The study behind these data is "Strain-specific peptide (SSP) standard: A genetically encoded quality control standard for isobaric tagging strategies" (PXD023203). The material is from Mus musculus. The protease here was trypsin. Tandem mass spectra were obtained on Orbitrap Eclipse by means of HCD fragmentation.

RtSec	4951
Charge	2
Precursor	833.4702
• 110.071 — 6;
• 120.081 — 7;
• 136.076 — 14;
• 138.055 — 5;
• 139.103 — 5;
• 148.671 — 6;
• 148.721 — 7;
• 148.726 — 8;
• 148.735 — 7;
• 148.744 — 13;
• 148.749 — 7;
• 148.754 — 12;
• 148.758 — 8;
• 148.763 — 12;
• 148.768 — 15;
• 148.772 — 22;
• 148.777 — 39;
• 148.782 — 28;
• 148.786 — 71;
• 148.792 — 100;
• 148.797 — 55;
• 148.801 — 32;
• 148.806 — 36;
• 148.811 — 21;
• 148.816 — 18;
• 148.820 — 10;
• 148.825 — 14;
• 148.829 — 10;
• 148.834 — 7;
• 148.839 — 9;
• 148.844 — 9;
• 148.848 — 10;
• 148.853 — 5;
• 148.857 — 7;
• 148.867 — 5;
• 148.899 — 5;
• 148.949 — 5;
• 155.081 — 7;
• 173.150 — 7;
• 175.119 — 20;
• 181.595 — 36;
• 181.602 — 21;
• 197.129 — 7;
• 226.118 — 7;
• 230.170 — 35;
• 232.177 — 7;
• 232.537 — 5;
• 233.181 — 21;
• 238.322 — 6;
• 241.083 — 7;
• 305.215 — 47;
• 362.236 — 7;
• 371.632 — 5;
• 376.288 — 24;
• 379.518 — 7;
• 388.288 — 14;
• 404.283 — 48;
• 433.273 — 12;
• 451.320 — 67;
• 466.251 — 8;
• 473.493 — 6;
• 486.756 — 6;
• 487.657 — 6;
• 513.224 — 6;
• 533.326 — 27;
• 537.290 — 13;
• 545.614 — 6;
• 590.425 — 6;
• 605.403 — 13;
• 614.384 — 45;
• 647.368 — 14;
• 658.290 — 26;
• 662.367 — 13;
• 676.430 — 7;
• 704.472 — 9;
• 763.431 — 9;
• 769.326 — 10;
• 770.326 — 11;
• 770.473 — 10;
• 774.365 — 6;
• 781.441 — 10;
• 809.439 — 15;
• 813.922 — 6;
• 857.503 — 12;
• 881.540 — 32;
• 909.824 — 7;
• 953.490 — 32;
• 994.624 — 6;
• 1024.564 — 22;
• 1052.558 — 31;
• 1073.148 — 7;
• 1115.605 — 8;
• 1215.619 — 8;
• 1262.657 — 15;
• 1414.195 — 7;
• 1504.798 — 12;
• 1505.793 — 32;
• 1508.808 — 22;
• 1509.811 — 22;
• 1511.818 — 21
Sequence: [+304.2071]-VET[+27.9949]FSGVYK[+304.2071], high, 90%
Molecular formula: C65[13C]14H122N12[15N]4O22
Theoretical neutral mass: 1664.9271 Da
Precursor error: -0.7 ppm
Matched intensity: 28%
Protein's organism: Mus musculus
Order not fixed by the main ion series: none
Fragment annotation: 451.320: y1+; 614.384: y2+; 770.473: y4+; 857.503: y5+; 1262.657: y8+; 404.283: b1+; 533.326: b2+; 662.367: b3+; 809.439: b4+; 953.490: b6+; 1052.558: b7+; 1215.619: b8+; 1115.605: y7-H2O+; 376.288: a1+; 781.441: a4+; 1024.564: a7+; 120.081: immonium F; 136.076: immonium Y; 305.215: whole tag